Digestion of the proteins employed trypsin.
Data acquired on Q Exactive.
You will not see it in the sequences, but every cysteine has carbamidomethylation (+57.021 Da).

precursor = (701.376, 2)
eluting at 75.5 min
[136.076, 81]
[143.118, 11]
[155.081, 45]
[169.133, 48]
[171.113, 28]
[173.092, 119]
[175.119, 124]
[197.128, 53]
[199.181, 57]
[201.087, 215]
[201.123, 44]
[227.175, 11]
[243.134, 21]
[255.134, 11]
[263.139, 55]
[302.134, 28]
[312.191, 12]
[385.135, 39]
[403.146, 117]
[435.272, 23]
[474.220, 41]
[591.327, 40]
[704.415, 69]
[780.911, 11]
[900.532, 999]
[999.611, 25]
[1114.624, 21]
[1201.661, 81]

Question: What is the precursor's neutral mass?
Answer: M = (m/z − 1.00728) × 2 = 1400.737 Da.

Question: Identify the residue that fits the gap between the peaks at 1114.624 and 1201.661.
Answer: Peak-to-peak difference 87.037; matches serine (S), residue mass 87.032.

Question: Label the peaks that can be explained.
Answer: y1 at 175.119, y5 at 591.327, y6 at 704.415, y8 at 900.532, y9 at 999.611, y10 at 1114.624, y11 at 1201.661, b2 at 201.087, b4 at 403.146, b4-H2O at 385.135, a2 at 173.092, int. VP-CO at 169.133, int. VP at 197.128, int. SDV at 302.134

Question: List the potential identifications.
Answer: AESDVPVIMLTAR (99%)